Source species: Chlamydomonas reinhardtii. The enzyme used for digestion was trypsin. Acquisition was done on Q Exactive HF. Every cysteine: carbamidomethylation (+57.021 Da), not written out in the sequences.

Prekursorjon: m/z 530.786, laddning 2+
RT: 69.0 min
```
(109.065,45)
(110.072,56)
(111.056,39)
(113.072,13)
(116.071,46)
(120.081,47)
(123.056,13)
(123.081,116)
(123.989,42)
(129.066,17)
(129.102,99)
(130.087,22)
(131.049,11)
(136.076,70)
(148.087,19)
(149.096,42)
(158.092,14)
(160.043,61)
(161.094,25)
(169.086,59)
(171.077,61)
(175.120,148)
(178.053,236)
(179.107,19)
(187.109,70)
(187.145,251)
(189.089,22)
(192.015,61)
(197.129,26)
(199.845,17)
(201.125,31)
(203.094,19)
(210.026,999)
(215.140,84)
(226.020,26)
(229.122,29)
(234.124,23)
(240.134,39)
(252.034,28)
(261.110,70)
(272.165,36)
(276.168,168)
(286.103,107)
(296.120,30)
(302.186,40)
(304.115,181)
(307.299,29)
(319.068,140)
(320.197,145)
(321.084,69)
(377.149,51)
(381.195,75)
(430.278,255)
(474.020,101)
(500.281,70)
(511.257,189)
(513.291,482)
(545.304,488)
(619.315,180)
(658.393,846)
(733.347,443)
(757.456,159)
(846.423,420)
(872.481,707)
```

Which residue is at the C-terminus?
R = arginine.

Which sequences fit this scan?
STDVIDAIAR [99%]

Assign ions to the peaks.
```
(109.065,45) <n/a>
(110.072,56) <n/a>
(111.056,39) <n/a>
(113.072,13) <n/a>
(116.071,46) <n/a>
(120.081,47) <n/a>
(123.056,13) <n/a>
(123.081,116) <n/a>
(123.989,42) <n/a>
(129.066,17) <n/a>
(129.102,99) <n/a>
(130.087,22) <n/a>
(131.049,11) <n/a>
(136.076,70) <n/a>
(148.087,19) <n/a>
(149.096,42) <n/a>
(158.092,14) <y1-NH3>
(160.043,61) <n/a>
(161.094,25) <a2>
(169.086,59) <n/a>
(171.077,61) <b2-H2O>
(175.120,148) <y1>
(178.053,236) <n/a>
(179.107,19) <n/a>
(187.109,70) <n/a>
(187.145,251) <n/a>
(189.089,22) <b2>
(192.015,61) <n/a>
(197.129,26) <n/a>
(199.845,17) <n/a>
(201.125,31) <n/a>
(203.094,19) <n/a>
(210.026,999) <n/a>
(215.140,84) <n/a>
(226.020,26) <n/a>
(229.122,29) <n/a>
(234.124,23) <n/a>
(240.134,39) <n/a>
(252.034,28) <n/a>
(261.110,70) <n/a>
(272.165,36) <n/a>
(276.168,168) <n/a>
(286.103,107) <b3-H2O>
(296.120,30) <n/a>
(302.186,40) <n/a>
(304.115,181) <b3>
(307.299,29) <n/a>
(319.068,140) <n/a>
(320.197,145) <n/a>
(321.084,69) <n/a>
(377.149,51) <n/a>
(381.195,75) <n/a>
(430.278,255) <y4>
(474.020,101) <n/a>
(500.281,70) <n/a>
(511.257,189) <n/a>
(513.291,482) <n/a>
(545.304,488) <y5>
(619.315,180) <n/a>
(658.393,846) <y6>
(733.347,443) <n/a>
(757.456,159) <y7>
(846.423,420) <n/a>
(872.481,707) <y8>
```

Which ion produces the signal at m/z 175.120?
It is y1 at m/z 175.120: the last residue (R), charge 1+.

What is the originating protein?
NADH dehydrogenase [ubiquinone] flavoprotein 1, mitochondrial (CHLRE_10g422600v5, A8ICJ1), residues 381 to 390; the same sequence is also encoded elsewhere (other genes: 1).